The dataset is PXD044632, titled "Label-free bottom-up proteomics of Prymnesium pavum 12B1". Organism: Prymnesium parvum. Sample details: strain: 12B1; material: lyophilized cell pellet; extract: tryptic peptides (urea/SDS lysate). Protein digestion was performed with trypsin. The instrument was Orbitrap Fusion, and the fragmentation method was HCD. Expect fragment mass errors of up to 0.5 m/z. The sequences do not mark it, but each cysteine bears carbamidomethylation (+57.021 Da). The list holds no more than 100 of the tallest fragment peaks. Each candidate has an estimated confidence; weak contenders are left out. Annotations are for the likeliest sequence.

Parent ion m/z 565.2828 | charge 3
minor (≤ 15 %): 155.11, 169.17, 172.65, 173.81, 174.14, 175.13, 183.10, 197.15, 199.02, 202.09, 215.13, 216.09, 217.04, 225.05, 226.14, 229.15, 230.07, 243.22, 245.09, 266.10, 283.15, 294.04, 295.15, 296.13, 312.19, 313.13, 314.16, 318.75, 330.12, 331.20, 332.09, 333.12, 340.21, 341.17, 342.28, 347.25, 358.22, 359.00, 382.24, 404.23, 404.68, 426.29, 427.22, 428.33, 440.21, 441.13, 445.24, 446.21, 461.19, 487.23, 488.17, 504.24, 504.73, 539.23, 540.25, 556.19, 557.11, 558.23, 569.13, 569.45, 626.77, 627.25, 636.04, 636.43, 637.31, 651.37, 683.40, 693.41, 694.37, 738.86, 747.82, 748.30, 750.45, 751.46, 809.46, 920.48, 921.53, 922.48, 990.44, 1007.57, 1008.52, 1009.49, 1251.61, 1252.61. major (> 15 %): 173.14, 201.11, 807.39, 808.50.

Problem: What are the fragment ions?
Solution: 175.13 -> y1; 312.19 -> y2; 440.21 -> y3; 636.43 -> y5; 693.41 -> y6; 750.45 -> y7; 807.39 -> y8; 404.23 -> y8 2+; 920.48 -> y9; 1007.57 -> y10; 1251.61 -> y12; 201.11 -> b2; 330.12 -> b3; 540.25 -> b5-H2O; 173.14 -> a2; 694.37 -> y6 isotope

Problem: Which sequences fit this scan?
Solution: TVELDESLGGGPVQHR
Confidence: firm